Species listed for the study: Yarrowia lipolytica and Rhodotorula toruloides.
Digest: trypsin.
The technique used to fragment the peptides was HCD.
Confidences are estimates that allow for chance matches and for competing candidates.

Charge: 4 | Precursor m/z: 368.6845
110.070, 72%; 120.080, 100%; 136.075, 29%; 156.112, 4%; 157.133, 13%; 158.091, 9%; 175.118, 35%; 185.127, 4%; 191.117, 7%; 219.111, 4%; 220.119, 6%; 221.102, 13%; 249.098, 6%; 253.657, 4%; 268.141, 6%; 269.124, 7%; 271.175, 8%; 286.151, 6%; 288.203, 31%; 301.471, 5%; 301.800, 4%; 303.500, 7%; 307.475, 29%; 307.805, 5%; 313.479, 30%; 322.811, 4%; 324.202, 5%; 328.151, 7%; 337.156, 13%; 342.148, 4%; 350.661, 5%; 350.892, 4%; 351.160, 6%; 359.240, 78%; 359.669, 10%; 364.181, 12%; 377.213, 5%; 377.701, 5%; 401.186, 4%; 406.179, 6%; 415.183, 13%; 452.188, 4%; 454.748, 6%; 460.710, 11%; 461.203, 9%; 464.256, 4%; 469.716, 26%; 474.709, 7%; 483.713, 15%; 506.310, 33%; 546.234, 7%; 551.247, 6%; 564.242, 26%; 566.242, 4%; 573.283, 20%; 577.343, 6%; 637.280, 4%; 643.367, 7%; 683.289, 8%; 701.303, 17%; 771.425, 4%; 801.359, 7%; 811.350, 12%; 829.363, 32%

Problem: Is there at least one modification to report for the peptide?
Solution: No modification to report.

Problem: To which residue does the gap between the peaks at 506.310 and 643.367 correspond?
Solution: Peak-to-peak difference 137.057; matches histidine (H), residue mass 137.059.

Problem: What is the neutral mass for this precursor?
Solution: The calculation (m/z − 1.00728) × 4 returns 1470.709 Da.

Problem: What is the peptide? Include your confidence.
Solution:
#1 ERYDHQHFALR, 99%

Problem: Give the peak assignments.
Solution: [(120.08, "imm F"), (359.24, "y3"), (110.07, "imm H"), (175.12, "y1"), (506.31, "y4"), (829.36, "b6"), (288.20, "y2"), (136.08, "imm Y"), (564.24, "b4"), (701.30, "b5"), (483.71, "b7²⁺"), (415.18, "b6²⁺"), (157.13, "internal AL-CO"), (811.35, "b6-H2O"), (364.18, "prec-H2O⁴⁺"), (158.09, "y1-NH3"), (271.18, "y2-NH3"), (683.29, "b5-H2O"), (643.37, "y5"), (474.71, "b7-H2O²⁺"), (801.36, "a6"), (546.23, "b4-H2O"), (303.50, "y7³⁺"), (269.12, "b2-NH3"), (191.12, "internal FA-CO"), (286.15, "b2"), (268.14, "b2-H2O"), (454.75, "y7²⁺"), (406.18, "b6-H2O²⁺"), (377.70, "y6-NH3²⁺"), (342.15, "b5-H2O²⁺"), (771.43, "y6"), (185.13, "internal AL"), (322.81, "b7³⁺"), (219.11, "internal FA"), (253.66, "y4²⁺")]

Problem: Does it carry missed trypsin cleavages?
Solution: 1; cleavage was missed after R2.